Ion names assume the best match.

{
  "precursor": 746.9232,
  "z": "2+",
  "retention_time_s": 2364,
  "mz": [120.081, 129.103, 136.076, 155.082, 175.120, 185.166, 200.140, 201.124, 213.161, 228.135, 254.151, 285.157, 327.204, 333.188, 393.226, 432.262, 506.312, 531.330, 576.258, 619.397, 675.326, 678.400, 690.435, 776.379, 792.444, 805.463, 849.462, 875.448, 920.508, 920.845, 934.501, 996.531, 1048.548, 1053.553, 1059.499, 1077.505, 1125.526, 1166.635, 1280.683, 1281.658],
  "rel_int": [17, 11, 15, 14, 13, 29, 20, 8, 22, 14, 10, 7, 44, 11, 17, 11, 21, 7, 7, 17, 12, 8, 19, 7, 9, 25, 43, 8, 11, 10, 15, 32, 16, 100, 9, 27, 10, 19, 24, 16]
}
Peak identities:
175.120,y_1
333.188,y_3
432.262,y_4
531.330,y_5
678.400,y_6
792.444,y_7
849.462,y_8
996.531,y_9
1053.553,y_10
1166.635,y_11
1280.683,y_12
213.161,b_2
327.204,b_3
185.166,a_2
200.140,int(NL-CO)
228.135,int(NL)
285.157,int(NLG)
120.081,immonium F
Best match: LVNLGFGNFVVASR, 99%
Precursor mass error: +8.1 ppm | Matched intensity: 59% | Backbone bonds with an ion: 11 of 13 | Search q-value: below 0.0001 | Protein match: Putative regulatory protein DVU_0899 (DVU_0899, Q72DN0) | Residues: 8-21
Probable second peptide in the scan: YGFAHVTVSDINEDALLFAR, 3+, precursor 746.72. Ions: y_3 393.226, y_4 506.312, b_5 576.258, y_5 619.397, b_6 675.326, y_6 690.435, b_7 776.379, y_7 805.463, b_8 875.448, y_8 934.501, y_9 1048.548, b_10 1077.505

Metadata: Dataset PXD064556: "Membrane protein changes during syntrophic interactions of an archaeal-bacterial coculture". Organisms in this study: Nitratidesulfovibrio vulgaris str. Hildenborough and Methanococcus maripaludis S2. Conditions of this sample: material: whole cells; medium: CCMA medium, anaerobic, 37 °C; time: stationary phase. Proteolysis was carried out with trypsin. Tandem mass spectra were obtained on Orbitrap Exploris 480 by means of HCD fragmentation.